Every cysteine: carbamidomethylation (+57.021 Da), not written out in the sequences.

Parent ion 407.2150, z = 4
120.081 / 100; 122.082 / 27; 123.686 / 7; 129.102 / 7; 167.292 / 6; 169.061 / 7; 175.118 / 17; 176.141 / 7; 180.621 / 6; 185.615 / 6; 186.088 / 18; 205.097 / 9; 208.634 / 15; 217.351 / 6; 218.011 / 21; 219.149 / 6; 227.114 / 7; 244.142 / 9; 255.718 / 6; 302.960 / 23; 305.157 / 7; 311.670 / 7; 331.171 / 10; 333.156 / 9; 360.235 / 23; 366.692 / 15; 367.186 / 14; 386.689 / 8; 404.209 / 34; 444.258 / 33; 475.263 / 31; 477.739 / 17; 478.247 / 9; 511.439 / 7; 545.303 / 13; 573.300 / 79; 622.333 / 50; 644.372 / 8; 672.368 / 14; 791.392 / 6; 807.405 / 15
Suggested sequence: SRSIEVFGQFN(+0.98)GKR
Match confidence: 99%
Formula: C71H112N22O22; Precursor error: -0.8 ppm; Share of listed intensity explained: 73%; Cleavages seen: 10 of 13; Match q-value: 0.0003; Protein's organism: Homo sapiens; Neutral mass: 1624.831 Da; Residues the ladder does not order: S1-R2, G8-Q9, G12-K13
Peak annotations: 120.081 -> Imm-F, 175.118 -> y1, 180.621 -> y3²⁺, 186.088 -> internal GQ, 205.097 -> internal FG, 227.114 -> b2-NH3, 244.142 -> b2, 311.670 -> y5²⁺, 331.171 -> b3, 333.156 -> internal FGQ, 360.235 -> y3, 367.186 -> y6-NH3²⁺, 404.209 -> y7²⁺, 444.258 -> b4, 475.263 -> y4, 477.739 -> y8²⁺, 545.303 -> a5, 573.300 -> b5, 622.333 -> y5, 644.372 -> a6, 672.368 -> b6, 807.405 -> y7

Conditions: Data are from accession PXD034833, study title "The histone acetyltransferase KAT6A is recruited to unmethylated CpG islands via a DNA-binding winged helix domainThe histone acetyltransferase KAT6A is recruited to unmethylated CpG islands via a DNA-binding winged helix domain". The material is from Homo sapiens. Sample details: strain: HEK293; material: cells; extract: FLAG immunoprecipitation. Digestion protease: trypsin. MS2 spectra: HCD, acquired on Q Exactive HF.